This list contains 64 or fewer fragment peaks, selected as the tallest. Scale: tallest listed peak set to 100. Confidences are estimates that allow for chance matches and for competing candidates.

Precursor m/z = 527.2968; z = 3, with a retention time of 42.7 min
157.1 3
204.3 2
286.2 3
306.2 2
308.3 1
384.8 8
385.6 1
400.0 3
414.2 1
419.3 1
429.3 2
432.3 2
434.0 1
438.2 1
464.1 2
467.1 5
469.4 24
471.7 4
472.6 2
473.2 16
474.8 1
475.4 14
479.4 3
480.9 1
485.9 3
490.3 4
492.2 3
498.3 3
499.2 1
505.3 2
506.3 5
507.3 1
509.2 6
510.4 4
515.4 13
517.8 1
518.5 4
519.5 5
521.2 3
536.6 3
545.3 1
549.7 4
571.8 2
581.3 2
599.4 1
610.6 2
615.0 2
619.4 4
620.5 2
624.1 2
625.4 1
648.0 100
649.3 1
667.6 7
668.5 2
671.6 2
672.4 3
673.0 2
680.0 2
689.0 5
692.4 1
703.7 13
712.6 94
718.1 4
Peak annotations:
- b_2, 157.1
- b_3, 286.2
- y_13-18^3, 469.4
- y_13^3, 475.4
- y_9^2, 485.9
- y_12^2, 648.0
- b_13^2, 689.0
- y_13-18^2 or y_13-17^2, 703.7
- y_13^2, 712.6
Peptide call: GVEPVQLEIAPKDGK, probability 99%
Modifications: none
Precursor error: +4.3 ppm
Intensity explained: 60%
Bond coverage: 4 of 14
Source protein: Uncharacterized protein (BAE27_09435, A0A1E7YLQ5)
Residues: 77-91
Neutral mass: 1578.869 Da
Order taken from the database: G1-V2, P4-Q6, L7-D13, G14-K15

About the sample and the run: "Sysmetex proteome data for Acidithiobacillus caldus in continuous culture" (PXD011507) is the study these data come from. Material from Acidithiobacillus caldus was analysed. Acetone-precipitated proteins dissolved in urea/thiourea, reduced with DTT, alkylated with iodoacetamide, digested with LysC then trypsin, desalted on STAGE tips; nano-LC with a 180 min gradient, Orbitrap MS/MS, positive mode, data-dependent acquisition. Digestion: trypsin. The fragmentation method was CID, and the measurements were made on LTQ Orbitrap Elite. The fragment scans are low resolution (about ±0.5 m/z).